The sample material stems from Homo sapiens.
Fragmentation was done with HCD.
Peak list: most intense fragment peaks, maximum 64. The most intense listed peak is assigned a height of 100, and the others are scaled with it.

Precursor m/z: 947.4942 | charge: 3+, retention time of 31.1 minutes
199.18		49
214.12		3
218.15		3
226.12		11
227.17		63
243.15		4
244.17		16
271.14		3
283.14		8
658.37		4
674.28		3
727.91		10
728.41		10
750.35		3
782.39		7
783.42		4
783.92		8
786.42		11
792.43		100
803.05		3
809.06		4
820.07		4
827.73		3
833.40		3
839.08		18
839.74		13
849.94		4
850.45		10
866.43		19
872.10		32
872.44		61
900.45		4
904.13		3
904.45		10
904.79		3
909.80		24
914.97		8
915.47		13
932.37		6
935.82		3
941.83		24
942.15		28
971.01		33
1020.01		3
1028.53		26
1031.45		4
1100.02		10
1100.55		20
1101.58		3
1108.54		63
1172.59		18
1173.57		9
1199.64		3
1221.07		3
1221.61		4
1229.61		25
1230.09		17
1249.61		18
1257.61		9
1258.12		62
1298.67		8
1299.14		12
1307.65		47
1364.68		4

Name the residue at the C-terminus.
Arginine (R)

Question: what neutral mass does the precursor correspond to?
2839.461 Da = 3 × (m/z − 1.00728).

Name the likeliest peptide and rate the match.
ILVGNKC[Carbamidomethyl]DLEDERVVGKEQGQNLAR (prob. 99%)

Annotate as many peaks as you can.
658.37 y6 | 786.42 y7 | 915.47 y8 | 1199.64 y11 | 727.91 y13^2+ | 792.43 y14^2+ | 849.94 y15^2+ | 971.01 y17^2+ | 1028.53 y18^2+ | 1108.54 y19^2+ | 1172.59 y20^2+ | 1229.61 y21^2+ | 1258.12 y22^2+ | 839.08 y22^3+ | 1307.65 y23^2+ | 872.10 y23^3+ | 909.80 y24^3+ | 227.17 b2 | 900.45 b8 | 1257.61 b11 | 783.42 y14-H2O^2+ | 783.92 y14-NH3^2+ | 1020.01 y18-NH3^2+ | 1100.02 y19-NH3^2+ | 1221.07 y21-NH3^2+ | 1249.61 y22-NH3^2+ | 1299.14 y23-NH3^2+ | 199.18 a2 | 941.83 p-NH3^3+ | 243.15 internal NK | 271.14 internal VGN | 728.41 y13^2+ isotope | 872.44 y23^3+ isotope